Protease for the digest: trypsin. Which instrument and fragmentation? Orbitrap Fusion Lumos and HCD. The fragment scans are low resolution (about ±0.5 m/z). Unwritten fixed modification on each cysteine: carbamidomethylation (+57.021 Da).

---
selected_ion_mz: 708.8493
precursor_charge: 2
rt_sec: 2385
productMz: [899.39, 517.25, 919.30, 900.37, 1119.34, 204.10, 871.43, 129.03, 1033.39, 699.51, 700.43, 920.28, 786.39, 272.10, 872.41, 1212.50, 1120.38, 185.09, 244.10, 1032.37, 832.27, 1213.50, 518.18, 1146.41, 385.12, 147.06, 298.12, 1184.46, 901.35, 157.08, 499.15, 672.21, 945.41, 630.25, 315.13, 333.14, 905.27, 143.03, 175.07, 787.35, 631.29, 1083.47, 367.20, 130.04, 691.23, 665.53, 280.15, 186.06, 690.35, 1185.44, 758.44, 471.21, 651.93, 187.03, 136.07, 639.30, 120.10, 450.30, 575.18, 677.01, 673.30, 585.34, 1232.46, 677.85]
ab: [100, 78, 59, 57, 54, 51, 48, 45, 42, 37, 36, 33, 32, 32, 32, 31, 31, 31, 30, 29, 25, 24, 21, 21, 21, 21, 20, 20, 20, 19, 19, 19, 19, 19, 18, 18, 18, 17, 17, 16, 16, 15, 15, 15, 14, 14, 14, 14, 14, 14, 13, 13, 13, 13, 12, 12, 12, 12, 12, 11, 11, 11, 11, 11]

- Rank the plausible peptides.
  SPLSLSCGQNTPR
Probability: 0.99

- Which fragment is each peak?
  157.08,a2+ or y1-H2O+
175.07,y1+
185.09,b2+
272.10,y2+
280.15,b3-H2O+
298.12,b3+
367.20,b4-H2O+
385.12,b4+
517.25,y9++
585.34,b6+
665.53,y12++
672.21,y6+
699.51,precursor-H2O++
832.27,y7+
919.30,y8+
920.28,y8+ 13C
1032.37,y9+
1119.34,y10+
1120.38,y10+ 13C
1232.46,y11+

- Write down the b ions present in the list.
  b2, b3, b4 and b6.

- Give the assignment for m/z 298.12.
  Peak m/z 298.12 -> b3+: the first 3 residues (SPL), charge 1+.

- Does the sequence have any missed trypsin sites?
  No site was missed.